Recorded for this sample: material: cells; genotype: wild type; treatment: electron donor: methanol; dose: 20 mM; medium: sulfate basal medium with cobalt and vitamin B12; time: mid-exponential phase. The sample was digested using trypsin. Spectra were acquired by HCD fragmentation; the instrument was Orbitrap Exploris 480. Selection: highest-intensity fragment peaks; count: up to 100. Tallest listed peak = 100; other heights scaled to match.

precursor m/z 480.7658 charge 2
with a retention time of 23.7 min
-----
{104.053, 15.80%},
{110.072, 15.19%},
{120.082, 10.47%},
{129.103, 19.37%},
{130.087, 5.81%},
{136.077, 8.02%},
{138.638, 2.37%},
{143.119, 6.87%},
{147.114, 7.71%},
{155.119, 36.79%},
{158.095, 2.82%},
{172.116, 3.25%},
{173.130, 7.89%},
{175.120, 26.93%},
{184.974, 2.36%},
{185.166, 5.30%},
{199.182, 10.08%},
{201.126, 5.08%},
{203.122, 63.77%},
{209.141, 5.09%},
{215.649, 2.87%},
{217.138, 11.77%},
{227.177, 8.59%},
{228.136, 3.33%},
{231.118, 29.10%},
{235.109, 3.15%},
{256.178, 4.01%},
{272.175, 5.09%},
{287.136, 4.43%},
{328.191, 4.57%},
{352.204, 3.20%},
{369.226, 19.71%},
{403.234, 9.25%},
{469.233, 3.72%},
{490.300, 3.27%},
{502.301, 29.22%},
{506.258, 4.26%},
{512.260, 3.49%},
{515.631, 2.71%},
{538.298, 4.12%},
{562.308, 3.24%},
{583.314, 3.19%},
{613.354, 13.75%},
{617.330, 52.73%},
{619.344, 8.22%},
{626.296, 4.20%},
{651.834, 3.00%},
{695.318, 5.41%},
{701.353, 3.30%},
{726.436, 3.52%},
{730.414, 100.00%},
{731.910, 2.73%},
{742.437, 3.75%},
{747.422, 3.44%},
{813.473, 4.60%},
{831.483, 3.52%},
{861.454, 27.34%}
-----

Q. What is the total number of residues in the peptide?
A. Length: 8 residues.

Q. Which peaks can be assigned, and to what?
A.
730.414 y6
203.122 a2
617.330 y5
502.301 y4
231.118 b2
861.454 y7
175.120 y1
104.053 M immonium
403.234 y3
328.191 internal IDV
287.136 y2-17
158.095 y1-17

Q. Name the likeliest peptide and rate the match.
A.
#1 VMIDVVER, 99%
Likely co-fragmented peptide: NPQTNASIMLPPR, 3+, precursor 480.26. Ions: y2 272.175, y3 369.226, y5 613.354, b6 626.296, y6 726.436, y7 813.473